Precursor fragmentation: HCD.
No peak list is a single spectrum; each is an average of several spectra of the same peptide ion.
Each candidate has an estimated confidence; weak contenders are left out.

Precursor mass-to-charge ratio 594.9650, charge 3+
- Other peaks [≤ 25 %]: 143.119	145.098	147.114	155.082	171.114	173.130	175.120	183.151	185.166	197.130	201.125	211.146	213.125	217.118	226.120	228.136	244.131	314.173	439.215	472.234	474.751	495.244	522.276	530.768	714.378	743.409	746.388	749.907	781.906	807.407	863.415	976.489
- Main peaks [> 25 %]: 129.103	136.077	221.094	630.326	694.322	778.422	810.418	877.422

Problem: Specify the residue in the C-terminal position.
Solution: R = arginine.

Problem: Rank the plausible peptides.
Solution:
1) YGASVRQDVLGDLM[Oxidation]SR (0.99)

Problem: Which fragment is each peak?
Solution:
* 136.077 = imm Y
* 143.119 = internal-LG-CO
* 171.114 = internal-LG
* 175.120 = y1+
* 221.094 = b2+
* 439.215 = b8++
* 522.276 = y4+
* 630.326 = y6-CH4SO+
* 694.322 = y6+
* 714.378 = y13-CH4SO++
* 743.409 = y7-CH4SO+
* 746.388 = y13++
* 749.907 = y14-CH4SO++
* 778.422 = y15-CH4SO++
* 781.906 = y14++
* 807.407 = y7+
* 810.418 = y15++
* 877.422 = b8+
* 976.489 = b9+

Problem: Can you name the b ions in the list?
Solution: b2, b8 and b9.